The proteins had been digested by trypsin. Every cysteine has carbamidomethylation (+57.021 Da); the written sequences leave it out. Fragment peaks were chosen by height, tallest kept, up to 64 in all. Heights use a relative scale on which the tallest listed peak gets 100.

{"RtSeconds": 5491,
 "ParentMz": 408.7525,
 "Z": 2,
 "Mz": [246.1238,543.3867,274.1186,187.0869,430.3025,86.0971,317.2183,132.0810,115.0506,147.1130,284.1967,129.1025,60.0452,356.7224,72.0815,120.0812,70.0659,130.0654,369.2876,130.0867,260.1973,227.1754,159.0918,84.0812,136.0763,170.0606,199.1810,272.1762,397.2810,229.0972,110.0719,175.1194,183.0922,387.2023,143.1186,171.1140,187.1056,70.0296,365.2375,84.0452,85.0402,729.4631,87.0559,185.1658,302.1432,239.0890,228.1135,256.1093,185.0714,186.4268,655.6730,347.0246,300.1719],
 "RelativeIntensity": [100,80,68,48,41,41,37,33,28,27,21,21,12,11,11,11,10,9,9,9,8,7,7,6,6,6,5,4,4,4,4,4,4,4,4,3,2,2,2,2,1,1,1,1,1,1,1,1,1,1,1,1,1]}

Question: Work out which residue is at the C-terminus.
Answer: K = lysine.

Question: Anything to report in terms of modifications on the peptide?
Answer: No.

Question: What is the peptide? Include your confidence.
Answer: SWILGLK
Reliability: firm, 99%
Alternative assignments: nothing close

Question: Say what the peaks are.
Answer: 147.1130 = y(1)+; 260.1973 = y(2)+; 317.2183 = y(3)+; 430.3025 = y(4)+; 543.3867 = y(5)+; 729.4631 = y(6)+; 365.2375 = y(6)++; 274.1186 = b(2)+; 387.2023 = b(3)+; 129.1025 = y(1)-H2O+; 130.0867 = y(1)-NH3+; 356.7224 = y(6)-NH3++; 256.1093 = b(2)-H2O+; 60.0452 = a(1)+; 246.1238 = a(2)+; 143.1186 = internal LG-CO; 171.1140 = internal LG; 199.1810 = internal IL-CO; 227.1754 = internal IL; 272.1762 = internal WI-CO; 284.1967 = internal ILG; 300.1719 = internal WI; 397.2810 = internal ILGL; 84.0812 = imm(K-NH3); 86.0971 = imm(L/I); 159.0918 = imm(W)

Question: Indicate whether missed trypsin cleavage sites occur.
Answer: No site was missed.

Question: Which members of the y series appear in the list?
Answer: y1, y2, y3, y4, y5 and y6.

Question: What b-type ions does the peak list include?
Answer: b2 and b3.

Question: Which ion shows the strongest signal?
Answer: Assignment for m/z 246.1238: a(2)+, i.e. the first 2 residues (SW), charge 1+, minus CO.